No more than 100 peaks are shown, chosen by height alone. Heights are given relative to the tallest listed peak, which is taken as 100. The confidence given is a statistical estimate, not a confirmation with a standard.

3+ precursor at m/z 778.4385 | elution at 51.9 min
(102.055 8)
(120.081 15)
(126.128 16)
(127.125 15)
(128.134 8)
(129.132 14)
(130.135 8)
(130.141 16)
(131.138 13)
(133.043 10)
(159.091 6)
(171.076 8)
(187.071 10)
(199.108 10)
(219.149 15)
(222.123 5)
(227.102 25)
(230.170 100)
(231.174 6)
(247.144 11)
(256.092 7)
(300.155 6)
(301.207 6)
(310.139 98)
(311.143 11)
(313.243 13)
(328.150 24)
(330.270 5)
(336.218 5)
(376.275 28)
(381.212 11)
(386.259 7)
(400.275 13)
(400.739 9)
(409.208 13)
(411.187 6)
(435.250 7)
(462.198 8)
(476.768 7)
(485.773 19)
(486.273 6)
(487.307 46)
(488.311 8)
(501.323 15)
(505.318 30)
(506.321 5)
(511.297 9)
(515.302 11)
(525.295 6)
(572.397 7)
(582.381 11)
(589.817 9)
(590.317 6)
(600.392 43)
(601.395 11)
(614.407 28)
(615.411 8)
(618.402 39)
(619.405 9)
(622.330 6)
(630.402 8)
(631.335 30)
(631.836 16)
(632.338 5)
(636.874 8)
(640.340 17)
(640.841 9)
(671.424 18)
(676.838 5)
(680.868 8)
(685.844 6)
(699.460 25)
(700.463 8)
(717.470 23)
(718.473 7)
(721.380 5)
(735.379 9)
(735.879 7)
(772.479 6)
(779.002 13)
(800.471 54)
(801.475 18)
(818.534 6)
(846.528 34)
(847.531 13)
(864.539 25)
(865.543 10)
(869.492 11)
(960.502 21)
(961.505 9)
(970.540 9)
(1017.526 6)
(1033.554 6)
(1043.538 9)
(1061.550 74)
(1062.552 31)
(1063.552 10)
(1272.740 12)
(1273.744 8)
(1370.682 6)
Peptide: (tmt)-AVTLGEC(cam)TPET(-h2o)VFVLEK(tmt)
Estimated confidence: 75%
Lower-ranked matches: (tmt)-AVTLGEC(cam)TPE(-h2o)TVFVLEK(tmt) [10%]; something unlisted [15%]
The doubt is over which residue is modified.
Protein match: inorganic diphosphatase (DQK91_20870, A0A6M4XCM7) | Neutral mass: 2332.294 Da
Peak annotations for the leading candidate: 102.06 is imm(E); 120.08 is imm(F); 126.13 is reporter ion; 127.13 is reporter ion; 128.13 is reporter ion; 129.13 is reporter ion; 130.14 is reporter ion; 130.14 is reporter ion; 131.14 is reporter ion; 133.04 is imm(C(cam)); 187.07 is GE internal; 199.11 is TP internal; 219.15 is VF-CO internal; 227.10 is PE internal; 230.17 is whole tag; 231.17 is whole tag 13C; 247.14 is VF internal; 300.16 is LGE internal; 301.21 is b1; 310.14 is PET(-h2o) internal; 311.14 is PET(-h2o) internal 13C; 328.15 is TPE internal; 376.28 is y1; 400.28 is b2; 409.21 is PET(-h2o)V internal; 411.19 is TPET(-h2o) internal; 487.31 is y2-H2O; 488.31 is y2-H2O 13C; 501.32 is b3; 505.32 is y2; 506.32 is y2 13C; 600.39 is y3-H2O; 601.40 is y3-H2O 13C; 614.41 is b4; 615.41 is b4 13C; 618.40 is y3; 619.41 is y3 13C; 636.87 is y9^2; 671.42 is b5; 699.46 is y4-H2O; 700.46 is y4-H2O 13C; 717.47 is y4; 718.47 is y4 13C; 772.48 is a6; 800.47 is b6; 801.48 is b6 13C; 846.53 is y5-H2O; 847.53 is y5-H2O 13C; 864.54 is y5; 865.54 is y5 13C; 960.50 is b7; 961.51 is b7 13C; 1033.55 is a8; 1043.54 is b8-H2O; 1061.55 is b8; 1062.55 is b8 13C; 1063.55 is b8 13C2; 1272.74 is y9; 1273.74 is y9 13C; 1370.68 is b11

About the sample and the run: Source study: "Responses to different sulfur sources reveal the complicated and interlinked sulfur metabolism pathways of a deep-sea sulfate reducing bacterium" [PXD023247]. Sample from Oceanidesulfovibrio marinus. A sulfate-reducing bacterium isolated from deep-sea cold seep sediment was grown in sulfate-reducing medium with different added sulfur sources (sulfate, thiosulfate, sulfite, sulfide) or incubated in situ at a cold seep versus the laboratory, and its proteome was compared by TMT-labelled quantitative proteomics. The runs are high-pH reverse-phase fractions of a pooled TMT-labelled peptide mixture. The protease used was trypsin. Mass spectrometer: Q Exactive Plus. Fragmentation method: HCD.